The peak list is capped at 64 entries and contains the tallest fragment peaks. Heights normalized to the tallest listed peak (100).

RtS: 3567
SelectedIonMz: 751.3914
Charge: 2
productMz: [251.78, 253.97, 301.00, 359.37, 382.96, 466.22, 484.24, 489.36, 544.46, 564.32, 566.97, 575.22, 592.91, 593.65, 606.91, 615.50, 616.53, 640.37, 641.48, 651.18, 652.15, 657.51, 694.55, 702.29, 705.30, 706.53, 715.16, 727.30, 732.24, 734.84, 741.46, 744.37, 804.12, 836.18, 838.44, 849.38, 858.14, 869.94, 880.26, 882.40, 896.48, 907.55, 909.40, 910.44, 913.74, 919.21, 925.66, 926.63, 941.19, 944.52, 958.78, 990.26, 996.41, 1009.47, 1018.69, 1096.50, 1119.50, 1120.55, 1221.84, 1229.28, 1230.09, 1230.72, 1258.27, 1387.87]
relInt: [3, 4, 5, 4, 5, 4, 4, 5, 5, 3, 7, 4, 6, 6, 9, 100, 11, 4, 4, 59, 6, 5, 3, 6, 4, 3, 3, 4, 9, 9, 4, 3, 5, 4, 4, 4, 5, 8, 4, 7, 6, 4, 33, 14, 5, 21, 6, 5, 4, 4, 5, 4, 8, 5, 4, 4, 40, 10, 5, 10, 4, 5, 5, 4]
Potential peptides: {"ISAPNVDFNLEGPK with an M+1 precursor": 0.70, "ISAPN(deam)VDFNLEGPK": 0.20}
A deamidated peptide is hard to tell from a heavier isotope of the unmodified one.
Organism: Homo sapiens
What each peak is (first sequence):
y3+	301.00
b5-NH3+	466.22
b6-H2O+	564.32
y10++	566.97
y11++	615.50
y6-NH3+	640.37
y12++	651.18
y6+	657.51
y8+	919.21
y9+	1018.69
y13+	1387.87

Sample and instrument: Species sampled: Homo sapiens. The sample: strain: RERF-LC-KJ; material: cells; health: lung adenocarcinoma. Digest: trypsin. The measurements used LTQ Orbitrap as the mass spectrometer and CID for fragmentation. Low-resolution MS/MS; allow 0.5 m/z on fragment masses.